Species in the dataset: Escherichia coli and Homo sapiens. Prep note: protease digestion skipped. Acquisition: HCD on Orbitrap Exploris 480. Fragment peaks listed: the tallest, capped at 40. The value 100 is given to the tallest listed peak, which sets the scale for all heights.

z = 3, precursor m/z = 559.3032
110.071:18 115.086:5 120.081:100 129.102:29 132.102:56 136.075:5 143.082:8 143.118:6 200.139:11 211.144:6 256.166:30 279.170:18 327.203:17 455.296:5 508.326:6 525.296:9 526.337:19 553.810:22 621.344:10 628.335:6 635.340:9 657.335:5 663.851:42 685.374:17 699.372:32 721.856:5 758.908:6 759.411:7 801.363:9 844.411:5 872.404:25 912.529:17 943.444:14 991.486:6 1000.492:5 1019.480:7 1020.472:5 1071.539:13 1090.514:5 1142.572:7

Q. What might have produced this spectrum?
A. AALAKAPFAAHGYGAFL, very strong

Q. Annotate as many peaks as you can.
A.
ion	m/z
imm(H)	110.071
a2+	115.086
imm(F)	120.081
y1+	132.102
imm(Y)	136.075
b2+	143.082
internal-AK	200.139
b3+	256.166
y2+	279.170
b4+	327.203
b5+	455.296
b6-H2O+	508.326
b11++	525.296
b6+	526.337
b12++	553.810
b13++	635.340
b14++	663.851
b15++	699.372
y15-NH3++	758.908
y15-NH3++ iso1	759.411
b10+	912.529